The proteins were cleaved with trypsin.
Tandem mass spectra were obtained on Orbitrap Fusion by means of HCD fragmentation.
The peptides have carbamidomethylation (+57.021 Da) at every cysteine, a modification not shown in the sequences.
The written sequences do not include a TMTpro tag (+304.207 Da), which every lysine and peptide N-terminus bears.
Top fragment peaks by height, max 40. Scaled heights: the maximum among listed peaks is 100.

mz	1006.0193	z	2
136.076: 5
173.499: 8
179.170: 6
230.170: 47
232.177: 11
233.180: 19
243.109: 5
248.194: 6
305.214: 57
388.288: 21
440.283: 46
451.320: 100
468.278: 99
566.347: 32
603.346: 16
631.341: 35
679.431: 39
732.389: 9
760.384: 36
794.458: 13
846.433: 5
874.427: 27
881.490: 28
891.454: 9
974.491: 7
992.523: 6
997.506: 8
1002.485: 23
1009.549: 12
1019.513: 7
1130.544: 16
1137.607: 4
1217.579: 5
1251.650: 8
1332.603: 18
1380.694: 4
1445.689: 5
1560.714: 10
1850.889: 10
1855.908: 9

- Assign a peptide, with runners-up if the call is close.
  YYENQQSDLDK (confident, 99%)

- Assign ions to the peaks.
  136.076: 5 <immonium Y>
173.499: 8 <unknown>
179.170: 6 <unknown>
230.170: 47 <unknown>
232.177: 11 <unknown>
233.180: 19 <unknown>
243.109: 5 <internal NQ>
248.194: 6 <unknown>
305.214: 57 <tag ion>
388.288: 21 <unknown>
440.283: 46 <a(1)>
451.320: 100 <y(1)>
468.278: 99 <b(1)>
566.347: 32 <y(2)>
603.346: 16 <a(2)>
631.341: 35 <b(2)>
679.431: 39 <y(3)>
732.389: 9 <a(3)>
760.384: 36 <b(3)>
794.458: 13 <y(4)>
846.433: 5 <a(4)>
874.427: 27 <b(4)>
881.490: 28 <y(5)>
891.454: 9 <unknown>
974.491: 7 <a(5)>
992.523: 6 <y(6)-NH3>
997.506: 8 <prec-NH3^2>
1002.485: 23 <b(5)>
1009.549: 12 <y(6)>
1019.513: 7 <unknown>
1130.544: 16 <b(6)>
1137.607: 4 <y(7)>
1217.579: 5 <b(7)>
1251.650: 8 <y(8)>
1332.603: 18 <b(8)>
1380.694: 4 <y(9)>
1445.689: 5 <b(9)>
1560.714: 10 <b(10)>
1850.889: 10 <unknown>
1855.908: 9 <unknown>

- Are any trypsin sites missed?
  No site was missed.

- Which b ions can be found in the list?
  b1, b2, b3, b4, b5, b6, b7, b8, b9 and b10.

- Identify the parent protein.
  Malic enzyme (Me3, A0A0G2K4C6), residues 96 to 106 (shared; other genes: 1).

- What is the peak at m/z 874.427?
  At m/z 874.427 the ion is b(4), which denotes the first 4 residues (YYEN), charge 1+.